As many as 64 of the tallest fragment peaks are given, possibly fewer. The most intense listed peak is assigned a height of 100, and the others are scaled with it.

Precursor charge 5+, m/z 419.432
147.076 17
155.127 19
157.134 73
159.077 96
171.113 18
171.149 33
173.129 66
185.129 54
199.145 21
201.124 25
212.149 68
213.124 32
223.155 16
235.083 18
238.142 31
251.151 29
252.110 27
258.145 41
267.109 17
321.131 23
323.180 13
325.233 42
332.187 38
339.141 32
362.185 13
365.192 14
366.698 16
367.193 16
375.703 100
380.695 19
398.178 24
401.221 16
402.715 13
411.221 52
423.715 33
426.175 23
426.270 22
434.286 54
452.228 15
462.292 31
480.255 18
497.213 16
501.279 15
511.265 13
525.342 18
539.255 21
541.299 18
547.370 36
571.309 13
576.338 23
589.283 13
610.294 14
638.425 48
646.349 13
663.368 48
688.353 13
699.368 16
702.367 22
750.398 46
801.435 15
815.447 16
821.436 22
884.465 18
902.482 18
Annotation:
- 155.13: y1
- 157.13: int. LA-CO
- 159.08: b2
- 171.11: int. AV
- 173.13: int. LS-CO
- 185.13: int. LA
- 201.12: int. LS
- 212.15: y2
- 223.16: int. HL-CO
- 251.15: int. HL
- 252.11: int. NH
- 258.15: b3
- 267.11: int. HE
- 321.13: int. SNH-H2O
- 323.18: y6-H2O++
- 325.23: y3
- 332.19: y6++
- 339.14: int. SNH
- 365.19: int. NHL
- 366.70: y7-H2O++
- 367.19: y7-NH3++
- 375.70: y7++
- 411.22: y8++
- 423.72: b8++
- 426.18: int. SSNH
- 452.23: int. SNHL
- 462.29: y4
- 480.26: b9++
- 571.31: b11-H2O++
- 576.34: y5
- 663.37: y6
- 699.37: b7-H2O
- 750.40: y7
- 821.44: y8
Interpretation: SAVADK[Label:13C(6)15N(2)]HELLSLASSNHLGK[Label:13C(6)15N(2)]
Confidence: 99%
Not ruled out: none
Explained intensity: 65%
Backbone bonds with an ion: 12 of 19
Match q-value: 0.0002
Source protein: Eukaryotic translation initiation factor 3 subunit H (EIF3H, O15372)
Precursor neutral mass: 2092.124 Da

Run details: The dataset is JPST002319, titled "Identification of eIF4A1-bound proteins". The sample was prepared from Homo sapiens. Recorded for this sample: strain: HEK293; material: cells; extract: streptavidin pulldown; silac mix: light naive cells vs heavy SBP-tagged eIF4A1-expressing cells. The peptides result from digestion with trypsin. The instrument was Q Exactive.